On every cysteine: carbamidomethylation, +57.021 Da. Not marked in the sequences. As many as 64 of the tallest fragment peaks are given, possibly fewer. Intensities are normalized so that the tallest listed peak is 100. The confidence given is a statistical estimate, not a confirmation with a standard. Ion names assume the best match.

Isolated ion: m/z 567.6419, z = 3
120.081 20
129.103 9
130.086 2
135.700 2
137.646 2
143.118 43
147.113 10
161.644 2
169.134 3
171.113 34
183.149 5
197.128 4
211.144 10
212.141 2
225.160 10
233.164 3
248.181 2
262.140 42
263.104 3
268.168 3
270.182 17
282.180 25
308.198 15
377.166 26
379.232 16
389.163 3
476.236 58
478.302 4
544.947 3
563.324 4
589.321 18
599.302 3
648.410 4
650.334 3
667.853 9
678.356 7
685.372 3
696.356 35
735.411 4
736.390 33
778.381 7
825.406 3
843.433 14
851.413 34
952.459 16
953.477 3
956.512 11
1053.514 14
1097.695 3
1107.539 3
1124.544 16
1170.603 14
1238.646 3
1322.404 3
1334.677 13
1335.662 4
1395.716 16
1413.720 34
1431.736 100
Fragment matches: y1 147.11; y2 262.14; y3 377.17; y4 476.24; y5 589.32; y6 736.39; y7 851.41; y8 952.46; y9 1053.51; y10 1124.54; y12 1334.68; y12 2+ 667.85; y13 1431.74; b2 171.11; b3 270.18; b7 648.41; y1-H2O 129.10; y1-NH3 130.09; y13-H2O 1413.72; a2 143.12; int VP-CO 169.13; int PL-CO 183.15; int VP 197.13; int PL 211.14; int DF 263.10; int PLA 282.18; int PPL 308.20; int PPLA 379.23; int PLATTD 599.30; imm F 120.08
Best candidate: GLVPPLATTDFIVDDK (99%)
Mods: none
Calculated mass: 1699.9033 Da
Precursor error: +0.4 ppm
Intensity explained: 78%
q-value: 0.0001
Neutral mass: 1699.904 Da
Order not fixed by the main ion series: G1-L2, P5-L6

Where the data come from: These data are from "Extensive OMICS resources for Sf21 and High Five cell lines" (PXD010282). The study covers Spodoptera frugiperda and Trichoplusia ni. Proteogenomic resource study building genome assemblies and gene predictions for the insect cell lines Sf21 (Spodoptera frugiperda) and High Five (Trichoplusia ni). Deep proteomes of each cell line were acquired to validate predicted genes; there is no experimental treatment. The sample: strain: High Five; material: cells; extract: tryptic peptides, high pH reversed-phase prefractionated; method: MaxQuant Andromeda peak list, HCD FTMS. Proteolysis: trypsin. Note that fragments of known charge are reported as if singly charged.